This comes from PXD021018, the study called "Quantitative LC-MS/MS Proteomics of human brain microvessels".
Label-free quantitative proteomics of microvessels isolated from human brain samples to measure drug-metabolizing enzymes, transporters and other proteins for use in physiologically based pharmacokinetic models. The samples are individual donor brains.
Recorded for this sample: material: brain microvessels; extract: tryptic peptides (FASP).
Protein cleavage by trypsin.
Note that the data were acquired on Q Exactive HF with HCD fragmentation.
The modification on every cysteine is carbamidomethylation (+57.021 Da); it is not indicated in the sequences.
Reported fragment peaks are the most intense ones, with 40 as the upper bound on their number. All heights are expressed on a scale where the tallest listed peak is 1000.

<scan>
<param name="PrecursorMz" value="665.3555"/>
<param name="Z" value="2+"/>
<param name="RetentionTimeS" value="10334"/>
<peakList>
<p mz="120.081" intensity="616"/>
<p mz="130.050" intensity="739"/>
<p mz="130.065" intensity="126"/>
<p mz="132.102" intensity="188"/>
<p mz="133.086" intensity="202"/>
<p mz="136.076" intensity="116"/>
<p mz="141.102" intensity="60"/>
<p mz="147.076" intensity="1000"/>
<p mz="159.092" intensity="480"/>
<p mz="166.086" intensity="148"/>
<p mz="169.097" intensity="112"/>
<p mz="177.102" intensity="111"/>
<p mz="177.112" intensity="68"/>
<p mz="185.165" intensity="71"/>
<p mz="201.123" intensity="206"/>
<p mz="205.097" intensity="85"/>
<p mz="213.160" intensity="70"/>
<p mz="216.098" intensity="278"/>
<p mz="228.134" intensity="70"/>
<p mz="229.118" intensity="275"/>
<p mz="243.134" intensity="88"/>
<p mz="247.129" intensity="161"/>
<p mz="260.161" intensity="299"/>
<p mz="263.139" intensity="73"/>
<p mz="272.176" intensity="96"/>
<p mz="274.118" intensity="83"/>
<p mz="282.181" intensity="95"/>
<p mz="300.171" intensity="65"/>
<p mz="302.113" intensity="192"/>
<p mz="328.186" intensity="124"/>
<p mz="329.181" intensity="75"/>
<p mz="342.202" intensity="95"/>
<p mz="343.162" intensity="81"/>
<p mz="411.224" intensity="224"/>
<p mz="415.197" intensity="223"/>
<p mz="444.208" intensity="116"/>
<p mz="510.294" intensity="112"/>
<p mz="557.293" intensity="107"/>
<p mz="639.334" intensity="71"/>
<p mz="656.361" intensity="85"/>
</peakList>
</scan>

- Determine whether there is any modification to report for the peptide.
  None to report.

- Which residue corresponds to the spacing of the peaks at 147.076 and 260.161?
  Spacing 113.085 -> leucine or isoleucine (L/I), residue mass 113.084.

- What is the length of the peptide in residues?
  A total of 11 residues.

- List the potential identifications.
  {"TNLDLVLDWLQ": "very high"}

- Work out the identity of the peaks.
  {"y1": 147.076, "y2": 260.161, "b2": 216.098, "b3": 329.181, "b4": 444.208, "b5": 557.293, "b6": 656.361, "y1-NH3": 130.050, "y2-NH3": 243.134, "b6-NH3": 639.334, "internal LV-CO": 185.165, "internal LD-CO": 201.123, "internal LV": 213.160, "internal NL": 228.134, "internal LD": 229.118, "internal WL-CO": 272.176, "internal DW-CO": 274.118, "internal WL": 300.171, "internal DW": 302.113, "internal DLV": 328.186, "internal LDL": 342.202, "internal NLD": 343.162, "internal LDW": 415.197, "Imm-W": 159.092}

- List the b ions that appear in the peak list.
  b2, b3, b4, b5 and b6.

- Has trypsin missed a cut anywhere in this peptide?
  None present.

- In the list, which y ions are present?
  y1 and y2.